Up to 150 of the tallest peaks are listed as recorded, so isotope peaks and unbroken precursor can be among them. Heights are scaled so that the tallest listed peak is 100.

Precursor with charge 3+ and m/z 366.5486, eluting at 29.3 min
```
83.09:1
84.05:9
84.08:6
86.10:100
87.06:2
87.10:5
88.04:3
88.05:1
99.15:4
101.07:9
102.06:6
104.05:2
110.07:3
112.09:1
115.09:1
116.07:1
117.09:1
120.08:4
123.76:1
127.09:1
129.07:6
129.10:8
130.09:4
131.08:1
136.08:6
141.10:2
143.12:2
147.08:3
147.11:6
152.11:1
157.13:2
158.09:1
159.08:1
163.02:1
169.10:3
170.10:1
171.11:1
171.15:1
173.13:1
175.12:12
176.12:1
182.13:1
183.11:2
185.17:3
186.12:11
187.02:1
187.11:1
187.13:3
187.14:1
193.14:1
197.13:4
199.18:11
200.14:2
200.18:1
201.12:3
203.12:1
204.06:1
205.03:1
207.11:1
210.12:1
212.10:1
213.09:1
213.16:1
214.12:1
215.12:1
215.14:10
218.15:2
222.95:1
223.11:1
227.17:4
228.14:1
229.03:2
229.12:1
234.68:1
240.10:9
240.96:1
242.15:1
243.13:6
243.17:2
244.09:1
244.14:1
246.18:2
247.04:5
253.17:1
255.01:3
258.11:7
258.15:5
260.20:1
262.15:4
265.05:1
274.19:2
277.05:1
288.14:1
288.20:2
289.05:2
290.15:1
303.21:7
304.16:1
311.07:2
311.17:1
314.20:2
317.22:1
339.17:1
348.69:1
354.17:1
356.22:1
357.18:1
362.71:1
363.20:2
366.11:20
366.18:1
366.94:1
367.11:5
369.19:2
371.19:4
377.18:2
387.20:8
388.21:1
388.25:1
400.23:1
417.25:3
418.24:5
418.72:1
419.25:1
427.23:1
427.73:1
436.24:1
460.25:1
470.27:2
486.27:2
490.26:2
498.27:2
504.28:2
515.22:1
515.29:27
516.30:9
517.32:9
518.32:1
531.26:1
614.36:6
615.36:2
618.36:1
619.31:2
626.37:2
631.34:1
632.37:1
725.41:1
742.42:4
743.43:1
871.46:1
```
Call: ILEQVPDRK
Match probability: 99%
Modifications: none
Formula: C48H84N14O15
Error: -0.1 ppm
Intensity explained: 57%
Backbone bonds with an ion: 7 of 8
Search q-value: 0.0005
Observed mass: 1096.624 Da
Labelled peaks:
mz,ion
84.05,imm(E-H2O)
84.08,imm(K-NH3)
86.10,imm(L/I)
87.10,imm(L/I) isotope
88.04,imm(D)
101.07,imm(Q)
102.06,imm(E)
112.09,imm(R-NH3)
129.10,y1-H2O
130.09,y1-NH3
147.11,y1
152.11,y2++
197.13,int(VP)
199.18,a2
200.14,int(QV-CO)
200.18,a2 isotope
213.09,int(PD)
215.14,int(LE-CO)
227.17,b2
228.14,int(QV)
240.10,int(EQ-H2O)
243.13,int(LE)
244.14,int(LE) isotope
258.11,int(EQ)
258.15,y4++
303.21,y2
339.17,int(EQV-H2O)
356.22,b3
357.18,int(EQV)
362.71,y6-H2O++
363.20,y6-NH3++
369.19,int(PDR)
371.19,int(LEQ)
400.23,y3-H2O
418.24,y3
419.25,y3 isotope
427.23,y7-H2O++
427.73,y7-H2O++ isotope
436.24,y7++
498.27,y4-NH3
515.29,y4
516.30,y4 isotope
614.36,y5
615.36,y5 isotope
742.42,y6
743.43,y6 isotope
871.46,y7

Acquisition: The enzyme used for digestion was trypsin. The fragments were produced by HCD.